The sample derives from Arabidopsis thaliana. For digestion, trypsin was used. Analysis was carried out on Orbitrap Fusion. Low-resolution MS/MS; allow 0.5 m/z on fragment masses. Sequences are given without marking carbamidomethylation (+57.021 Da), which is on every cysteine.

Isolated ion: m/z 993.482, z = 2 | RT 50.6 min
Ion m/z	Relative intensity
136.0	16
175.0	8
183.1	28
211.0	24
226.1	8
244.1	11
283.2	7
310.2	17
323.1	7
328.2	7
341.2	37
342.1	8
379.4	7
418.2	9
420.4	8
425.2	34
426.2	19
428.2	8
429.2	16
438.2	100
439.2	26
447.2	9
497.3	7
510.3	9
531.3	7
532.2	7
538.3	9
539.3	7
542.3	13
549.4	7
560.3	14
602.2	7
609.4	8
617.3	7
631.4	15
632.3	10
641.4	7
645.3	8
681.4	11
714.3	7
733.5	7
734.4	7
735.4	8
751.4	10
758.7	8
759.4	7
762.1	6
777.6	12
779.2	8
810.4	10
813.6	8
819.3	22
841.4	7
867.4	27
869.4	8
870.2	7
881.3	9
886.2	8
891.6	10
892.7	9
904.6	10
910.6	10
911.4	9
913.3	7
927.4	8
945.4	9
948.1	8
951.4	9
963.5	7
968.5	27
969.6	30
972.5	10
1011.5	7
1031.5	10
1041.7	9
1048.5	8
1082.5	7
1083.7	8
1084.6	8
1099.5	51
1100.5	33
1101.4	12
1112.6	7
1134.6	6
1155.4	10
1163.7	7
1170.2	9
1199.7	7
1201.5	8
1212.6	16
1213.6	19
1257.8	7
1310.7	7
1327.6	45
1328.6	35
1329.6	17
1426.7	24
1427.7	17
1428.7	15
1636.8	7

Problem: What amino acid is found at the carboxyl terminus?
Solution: That is lysine (K).

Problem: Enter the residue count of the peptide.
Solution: Length: 18 residues.

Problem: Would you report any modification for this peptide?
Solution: Nope.

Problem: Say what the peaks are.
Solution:
  136.0 imm. Y
  226.1 y2-H2O+
  244.1 y2+
  323.1 y3-H2O+
  341.2 y3+
  429.2 b4-H2O+
  438.2 y4+
  439.2 y4+ 13C
  447.2 b4+
  532.2 a5+
  542.3 b5-H2O+
  549.4 y5-H2O+
  560.3 b5+
  631.4 a6+
  641.4 b6-H2O+
  681.4 y6+
  810.4 y7+
  867.4 y8+
  869.4 b8-H2O+
  951.4 y9-NH3+
  968.5 y9+
  1082.5 y10-NH3+
  1099.5 y10+
  1100.5 y10+ 13C
  1212.6 y11+
  1310.7 y12-NH3+
  1327.6 y12+
  1328.6 y12+ 13C
  1426.7 y13+
  1427.7 y13+ 13C
  1636.8 y15+

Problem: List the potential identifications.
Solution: EGYPLVDIMTGENEPPPK - 99%

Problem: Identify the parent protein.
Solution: Nicotinate phosphoribosyltransferase 1 (NAPRT1, Q8RWM2), residues 443 to 460 (not unique: other genes encoding it, 4).